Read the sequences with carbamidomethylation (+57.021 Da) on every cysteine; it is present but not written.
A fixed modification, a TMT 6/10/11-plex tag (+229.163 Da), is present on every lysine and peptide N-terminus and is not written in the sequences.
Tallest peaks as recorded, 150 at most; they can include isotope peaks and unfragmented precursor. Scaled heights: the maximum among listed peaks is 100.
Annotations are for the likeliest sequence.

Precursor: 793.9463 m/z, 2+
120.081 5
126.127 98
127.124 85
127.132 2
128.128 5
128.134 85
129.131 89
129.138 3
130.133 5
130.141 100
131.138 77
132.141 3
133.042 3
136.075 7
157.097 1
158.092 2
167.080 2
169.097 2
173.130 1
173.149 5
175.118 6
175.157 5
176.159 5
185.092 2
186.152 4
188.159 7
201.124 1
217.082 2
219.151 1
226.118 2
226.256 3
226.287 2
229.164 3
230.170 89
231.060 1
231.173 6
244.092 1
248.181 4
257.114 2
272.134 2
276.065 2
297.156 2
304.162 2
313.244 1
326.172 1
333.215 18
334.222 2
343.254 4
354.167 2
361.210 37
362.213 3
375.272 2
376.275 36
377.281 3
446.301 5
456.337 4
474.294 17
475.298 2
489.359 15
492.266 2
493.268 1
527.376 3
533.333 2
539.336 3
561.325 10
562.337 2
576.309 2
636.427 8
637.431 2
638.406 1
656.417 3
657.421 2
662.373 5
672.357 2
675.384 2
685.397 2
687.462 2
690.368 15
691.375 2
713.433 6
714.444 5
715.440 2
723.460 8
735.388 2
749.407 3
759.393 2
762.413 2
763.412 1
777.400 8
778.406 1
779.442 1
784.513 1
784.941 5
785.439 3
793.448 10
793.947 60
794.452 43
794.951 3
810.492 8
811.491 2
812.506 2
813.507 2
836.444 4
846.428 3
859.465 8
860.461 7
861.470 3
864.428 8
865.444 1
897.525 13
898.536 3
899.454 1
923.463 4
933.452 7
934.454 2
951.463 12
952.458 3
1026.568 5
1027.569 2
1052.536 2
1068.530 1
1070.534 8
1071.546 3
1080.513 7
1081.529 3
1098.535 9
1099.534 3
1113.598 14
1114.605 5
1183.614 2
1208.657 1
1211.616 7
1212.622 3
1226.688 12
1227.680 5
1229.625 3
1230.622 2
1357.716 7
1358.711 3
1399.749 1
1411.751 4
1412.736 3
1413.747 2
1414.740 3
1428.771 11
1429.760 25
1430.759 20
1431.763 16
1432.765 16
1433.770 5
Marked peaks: y1 (376.275) | y2 (489.359) | y3 (636.427) | y4 (723.460) | y5 (810.492) | y6 (897.525) | y7 (1026.568) | y8 (1113.598) | y9 (1226.688) | b1 (361.210) | b2 (474.294) | b3 (561.325) | b4 (690.368) | b5 (777.400) | b6 (864.428) | b7 (951.463) | b8 (1098.535) | b9 (1211.616) | b4-H2O (672.357) | b5-H2O (759.393) | b6-H2O (846.428) | b7-H2O (933.452) | b8-H2O (1080.513) | a1 (333.215) | a2 (446.301) | a3 (533.333) | a4 (662.373) | a5 (749.407) | a7 (923.463) | a8 (1070.534) | a9 (1183.614) | p-H2O++ (784.941) | p++ (793.947) | internal LS-CO (173.130) | internal LS (201.124) | internal SE (217.082) | imm F (120.081) | intact tag (230.170) | tag reporter (126.127) | tag reporter (127.124) | tag reporter (127.132) | tag reporter (128.128) | tag reporter (128.134) | tag reporter (129.131) | tag reporter (129.138) | tag reporter (130.133) | tag reporter (130.141) | tag reporter (131.138) | tag reporter isotope (132.141) | intact tag isotope (231.173) | a1 isotope (334.222) | b1 isotope (362.213) | y1 isotope (377.281) | b2 isotope (475.298) | y3 isotope (637.431) | b4 isotope (691.375) | b5 isotope (778.406) | p-H2O++ isotope (785.439) | p++ isotope (794.452) | p++ 2nd isotope (794.951) | y5 isotope (811.491) | y6 isotope (898.536) | b7-H2O isotope (934.454) | y7 isotope (1027.569) | a8 isotope (1071.546) | b8 isotope (1099.534) | y8 isotope (1114.605) | b9 isotope (1212.622)
Best match: MLSESSSFLK
Assignment confidence: secure, 99%
Modifications: only the fixed ones
Elemental formula: C65[13C]8H121N13[15N]2O21S
Error: -0.7 ppm
Bond coverage: 9 of 9
Protein: C1GALT1-specific chaperone 1 (C1GALT1C1, Q96EU7)
Protein positions: 1-10
Measured neutral mass: 1585.878 Da
Residues whose order the peaks leave open: none

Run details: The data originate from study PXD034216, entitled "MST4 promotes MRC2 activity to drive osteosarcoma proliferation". Sample organism: Homo sapiens. The study examines how the kinase MST4 drives osteosarcoma cell proliferation. SaOS-2 osteosarcoma cells overexpressing MST4 were compared with empty-vector control cells (three dish replicates each) by TMT-labelled quantitative proteomics, with follow-up PRM validation and siRNA knockdown of candidate proteins. Conditions of this sample: strain: SaOS-2; material: osteosarcoma cells; tmt mix: MST4 overexpression and empty vector control, three replicates each. Digested with trypsin. Spectra were recorded on Orbitrap Fusion using HCD fragmentation.